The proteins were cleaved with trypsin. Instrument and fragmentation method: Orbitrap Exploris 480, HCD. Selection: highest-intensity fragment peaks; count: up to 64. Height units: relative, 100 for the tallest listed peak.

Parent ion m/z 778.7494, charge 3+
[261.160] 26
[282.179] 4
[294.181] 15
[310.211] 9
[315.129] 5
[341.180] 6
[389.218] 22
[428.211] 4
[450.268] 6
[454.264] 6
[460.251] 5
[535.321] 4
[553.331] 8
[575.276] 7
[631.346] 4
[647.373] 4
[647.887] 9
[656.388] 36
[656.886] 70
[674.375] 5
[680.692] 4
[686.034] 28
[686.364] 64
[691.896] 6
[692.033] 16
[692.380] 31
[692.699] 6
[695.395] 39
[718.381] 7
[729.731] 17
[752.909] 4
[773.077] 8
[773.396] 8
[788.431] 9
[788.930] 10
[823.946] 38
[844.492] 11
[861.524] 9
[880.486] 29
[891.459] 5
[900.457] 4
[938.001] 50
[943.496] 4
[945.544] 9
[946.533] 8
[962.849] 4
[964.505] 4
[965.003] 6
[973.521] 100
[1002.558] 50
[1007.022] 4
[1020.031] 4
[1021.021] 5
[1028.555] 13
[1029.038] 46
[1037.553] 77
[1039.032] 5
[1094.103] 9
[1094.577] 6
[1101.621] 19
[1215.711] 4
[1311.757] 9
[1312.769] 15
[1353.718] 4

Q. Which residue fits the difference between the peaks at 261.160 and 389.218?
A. The peaks are 128.058 apart, matching glutamine (Q) with residue mass 128.059.

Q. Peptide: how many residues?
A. 21 residues long.

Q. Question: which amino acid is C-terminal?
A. K (lysine).

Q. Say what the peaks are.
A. 261.16 [b2+], 294.18 [y2+], 315.13 [internal QAD], 389.22 [b3+], 428.21 [internal LQAD], 450.27 [y4+], 460.25 [b4+], 575.28 [b5+], 631.35 [y11++], 674.38 [y6-NH3+], 692.03 [y19+++], 695.40 [y12++], 729.73 [y20+++], 752.91 [y13++], 773.08 [prec-NH3+++], 788.43 [y14++], 788.93 [y14++ 13C], 823.95 [y15++], 844.49 [y8-NH3+], 861.52 [y8+], 880.49 [y16++], 938.00 [y17++], 964.51 [y18-H2O++], 965.00 [y18-NH3++], 973.52 [y18++], 1021.02 [b19++], 1028.56 [y19-H2O++], 1029.04 [y19-NH3++], 1037.55 [y19++], 1094.10 [y20++], 1094.58 [b20++]

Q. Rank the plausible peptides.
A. {"FLQADIAADKREDLGLQGVFK": "99%"}
Probable co-eluting peptide: TAAPLVGTGIESIVAR (2+, m/z 777.94): 341.18 [b4+], 454.26 [b5+], 553.33 [b6+], 1002.56 [y10+], 1101.62 [y11+], 1311.76 [y13+]